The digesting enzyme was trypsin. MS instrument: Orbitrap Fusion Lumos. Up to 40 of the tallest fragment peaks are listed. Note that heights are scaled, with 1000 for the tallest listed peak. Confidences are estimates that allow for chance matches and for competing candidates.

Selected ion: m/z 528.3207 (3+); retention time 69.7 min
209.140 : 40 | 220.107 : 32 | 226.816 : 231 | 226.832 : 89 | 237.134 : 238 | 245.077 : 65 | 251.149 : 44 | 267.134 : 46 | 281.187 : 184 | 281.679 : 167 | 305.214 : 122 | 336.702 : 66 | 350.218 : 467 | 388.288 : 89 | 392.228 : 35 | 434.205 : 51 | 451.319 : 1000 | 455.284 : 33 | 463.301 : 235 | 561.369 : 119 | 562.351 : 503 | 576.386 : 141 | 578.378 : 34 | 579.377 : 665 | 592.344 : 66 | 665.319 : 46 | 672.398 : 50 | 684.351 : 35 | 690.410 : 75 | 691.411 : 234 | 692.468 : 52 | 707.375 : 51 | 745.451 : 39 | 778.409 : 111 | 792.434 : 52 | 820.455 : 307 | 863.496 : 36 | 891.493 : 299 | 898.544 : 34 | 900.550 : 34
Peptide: VHLLLDEALQK[TMTpro]
How sure: 0.99
Matched intensity: 76% | Bonds covered: 9 of 10 | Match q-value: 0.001 | From protein: Acyl-coenzyme A dehydrogenase (Bd2174, Q6ML47) | Residues: 769-779 | Protein's organism: Bdellovibrio bacteriovorus
Ions assigned: [(451.319, "y1 +K[TMTpro]"), (579.377, "y2 +Q"), (237.134, "b2 +VH"), (350.218, "b3 +L"), (463.301, "b4 +L"), (576.386, "b5 +L"), (691.411, "b6 +D"), (820.455, "b7 +E"), (891.493, "b8 +A"), (561.369, "y2-H2O"), (562.351, "y2-NH3"), (281.679, "y2-NH3++"), (209.140, "a2"), (863.496, "a8"), (245.077, "DE internal"), (251.149, "HL internal"), (455.284, "LLLD internal"), (305.214, "tag ion")]